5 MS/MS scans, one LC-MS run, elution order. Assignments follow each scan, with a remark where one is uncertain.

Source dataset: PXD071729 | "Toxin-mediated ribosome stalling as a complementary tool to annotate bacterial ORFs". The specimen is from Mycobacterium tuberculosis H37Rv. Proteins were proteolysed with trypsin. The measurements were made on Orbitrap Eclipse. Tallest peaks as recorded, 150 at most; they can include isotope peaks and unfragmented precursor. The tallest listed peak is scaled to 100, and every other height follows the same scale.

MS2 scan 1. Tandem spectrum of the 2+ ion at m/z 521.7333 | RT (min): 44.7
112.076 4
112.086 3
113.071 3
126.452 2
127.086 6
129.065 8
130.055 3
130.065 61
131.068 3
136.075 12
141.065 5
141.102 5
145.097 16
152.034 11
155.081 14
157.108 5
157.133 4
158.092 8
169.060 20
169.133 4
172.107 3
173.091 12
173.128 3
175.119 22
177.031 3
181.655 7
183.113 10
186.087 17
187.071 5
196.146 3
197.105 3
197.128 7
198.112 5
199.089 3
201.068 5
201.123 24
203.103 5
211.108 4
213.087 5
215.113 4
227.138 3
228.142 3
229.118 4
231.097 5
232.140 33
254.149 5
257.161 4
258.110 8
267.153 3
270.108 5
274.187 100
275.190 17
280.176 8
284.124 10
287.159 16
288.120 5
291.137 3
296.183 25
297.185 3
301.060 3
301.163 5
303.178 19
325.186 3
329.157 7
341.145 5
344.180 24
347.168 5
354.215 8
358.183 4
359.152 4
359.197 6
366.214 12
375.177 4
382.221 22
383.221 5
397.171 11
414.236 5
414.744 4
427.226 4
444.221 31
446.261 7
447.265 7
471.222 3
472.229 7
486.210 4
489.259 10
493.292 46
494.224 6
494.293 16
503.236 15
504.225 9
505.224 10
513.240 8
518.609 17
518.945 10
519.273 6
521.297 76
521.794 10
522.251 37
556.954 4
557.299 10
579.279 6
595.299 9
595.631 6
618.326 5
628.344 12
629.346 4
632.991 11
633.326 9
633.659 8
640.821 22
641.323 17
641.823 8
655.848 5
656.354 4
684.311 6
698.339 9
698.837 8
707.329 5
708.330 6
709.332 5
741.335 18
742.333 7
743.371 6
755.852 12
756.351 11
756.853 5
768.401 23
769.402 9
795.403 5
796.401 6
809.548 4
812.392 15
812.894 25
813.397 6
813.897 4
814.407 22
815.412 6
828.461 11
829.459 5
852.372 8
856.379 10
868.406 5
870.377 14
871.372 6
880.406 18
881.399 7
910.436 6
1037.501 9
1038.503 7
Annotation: 175.119 y_1, 232.140 y_2, 303.178 y_3, 684.311 y_5, 741.335 y_6, 870.377 y_7, 486.210 y_8²⁺, 173.091 b_2, 359.152 b_4, 157.108 y_1-H2O, 158.092 y_1-NH3, 215.113 y_2-NH3, 503.236 y_4-H2O, 504.225 y_4-NH3, 852.372 y_7-H2O, 155.081 b_2-H2O, 284.124 b_3-H2O, 341.145 b_4-H2O, 145.097 a_2, 112.086 imm R-NH3, 136.075 imm Y, 742.333 y_6 isotope
Peptide: ATEGYW[+31.9898]AGR
Assignment confidence: tentative

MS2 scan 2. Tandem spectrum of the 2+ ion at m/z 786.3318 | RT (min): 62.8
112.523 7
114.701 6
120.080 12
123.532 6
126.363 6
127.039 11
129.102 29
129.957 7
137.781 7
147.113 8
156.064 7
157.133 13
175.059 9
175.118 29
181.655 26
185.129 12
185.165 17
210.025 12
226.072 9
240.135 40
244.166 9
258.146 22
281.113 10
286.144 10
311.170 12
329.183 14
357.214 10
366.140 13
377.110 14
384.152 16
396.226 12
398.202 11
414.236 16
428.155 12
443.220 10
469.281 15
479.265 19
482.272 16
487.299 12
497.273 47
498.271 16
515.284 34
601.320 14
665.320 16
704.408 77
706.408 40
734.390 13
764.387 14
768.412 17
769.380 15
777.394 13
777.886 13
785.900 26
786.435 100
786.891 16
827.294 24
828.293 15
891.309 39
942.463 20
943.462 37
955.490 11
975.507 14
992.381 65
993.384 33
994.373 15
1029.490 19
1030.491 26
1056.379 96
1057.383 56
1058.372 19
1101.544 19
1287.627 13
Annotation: 281.113 y_2, 1056.379 y_11, 258.146 b_2, 329.183 b_3, 515.284 b_5, 992.381 y_11-CH4SO, 240.135 b_2-H2O, 311.170 b_3-H2O, 398.202 b_4-H2O, 497.273 b_5-H2O, 384.152 internal PGGGD, 120.080 imm F, 498.271 b_5-H2O isotope, 993.384 y_11-CH4SO isotope, 1057.383 y_11 isotope
Peptide: EKASVPGGGDM[+15.9949]GGMDF isolated at M+1
Assignment confidence: tentative
Other possibilities: EKASVPGGGDMGGM[+15.9949]DF isolated at M+1, tentative
Localization is not certain.

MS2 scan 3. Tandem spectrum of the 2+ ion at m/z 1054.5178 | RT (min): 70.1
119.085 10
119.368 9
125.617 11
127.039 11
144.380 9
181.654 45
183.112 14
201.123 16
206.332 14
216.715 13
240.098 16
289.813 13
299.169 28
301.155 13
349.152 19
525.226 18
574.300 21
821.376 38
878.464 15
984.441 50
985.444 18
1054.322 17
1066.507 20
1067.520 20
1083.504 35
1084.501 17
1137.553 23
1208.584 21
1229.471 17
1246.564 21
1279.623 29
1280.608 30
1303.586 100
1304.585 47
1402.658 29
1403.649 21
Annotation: 574.300 y_6, 1066.507 y_10, 1137.553 y_11, 1208.584 y_12, 1279.623 y_13, 299.169 b_3
Peptide: LANLC[+57.0215]QQAAATEYVSGPSAR isolated at M+1
Assignment confidence: good

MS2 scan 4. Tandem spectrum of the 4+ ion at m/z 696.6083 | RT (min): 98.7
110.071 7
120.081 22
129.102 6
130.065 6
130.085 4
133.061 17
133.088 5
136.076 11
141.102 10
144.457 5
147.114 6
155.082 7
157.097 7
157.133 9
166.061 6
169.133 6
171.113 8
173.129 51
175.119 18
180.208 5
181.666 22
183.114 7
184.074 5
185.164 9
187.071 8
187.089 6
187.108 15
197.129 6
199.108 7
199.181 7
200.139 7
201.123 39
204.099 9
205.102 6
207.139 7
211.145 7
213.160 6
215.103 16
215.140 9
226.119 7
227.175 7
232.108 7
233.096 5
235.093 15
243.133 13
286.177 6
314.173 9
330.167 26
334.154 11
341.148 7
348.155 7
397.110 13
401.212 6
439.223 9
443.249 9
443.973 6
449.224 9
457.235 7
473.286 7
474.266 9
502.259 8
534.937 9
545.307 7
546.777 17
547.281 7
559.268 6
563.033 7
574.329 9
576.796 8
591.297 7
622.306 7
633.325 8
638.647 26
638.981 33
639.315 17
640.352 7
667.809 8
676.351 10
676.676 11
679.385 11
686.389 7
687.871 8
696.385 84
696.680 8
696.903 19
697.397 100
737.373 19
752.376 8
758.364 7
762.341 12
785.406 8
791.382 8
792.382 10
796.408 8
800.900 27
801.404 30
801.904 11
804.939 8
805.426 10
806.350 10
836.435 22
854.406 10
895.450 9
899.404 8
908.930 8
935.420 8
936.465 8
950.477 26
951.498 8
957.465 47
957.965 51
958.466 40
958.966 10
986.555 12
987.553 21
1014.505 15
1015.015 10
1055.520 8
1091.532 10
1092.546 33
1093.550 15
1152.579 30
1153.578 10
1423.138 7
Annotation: 175.119 y_1, 401.212 y_3, 502.259 y_4, 686.389 y_6, 1055.520 y_9, 1152.579 y_10, 576.796 y_10²⁺, 752.376 y_13²⁺, 800.900 y_14²⁺, 908.930 y_16²⁺, 957.465 y_17²⁺, 638.647 y_17³⁺, 676.351 y_18³⁺, 201.123 b_2, 330.167 b_3, 443.249 b_4, 805.426 y_7-H2O, 792.382 y_14-NH3²⁺, 183.114 b_2-H2O, 173.129 a_2, 286.177 internal ALT, 314.173 internal VDV, 110.071 imm H, 638.981 y_17³⁺ isotope, 639.315 y_17³⁺ 2nd isotope, 801.404 y_14²⁺ isotope, 801.904 y_14²⁺ 2nd isotope, 957.965 y_17²⁺ isotope, 958.466 y_17²⁺ 2nd isotope, 958.966 y_17²⁺ 3rd isotope, 1153.578 y_10 isotope
Peptide: TVELVDVLPSEPHDVPMTHALTPER isolated at M+1
Assignment confidence: firm

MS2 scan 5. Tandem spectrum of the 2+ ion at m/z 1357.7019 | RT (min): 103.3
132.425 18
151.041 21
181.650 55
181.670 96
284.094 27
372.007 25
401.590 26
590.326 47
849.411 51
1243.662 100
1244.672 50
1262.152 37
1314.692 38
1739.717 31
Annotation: 590.326 y_6, 849.411 y_9, 1243.662 y_13, 1314.692 y_14, 1244.672 y_13 isotope
Peptide: VPGGSGGGSAAALAAFQAPLAIGSDTGGSIR isolated at M+1
Assignment confidence: tentative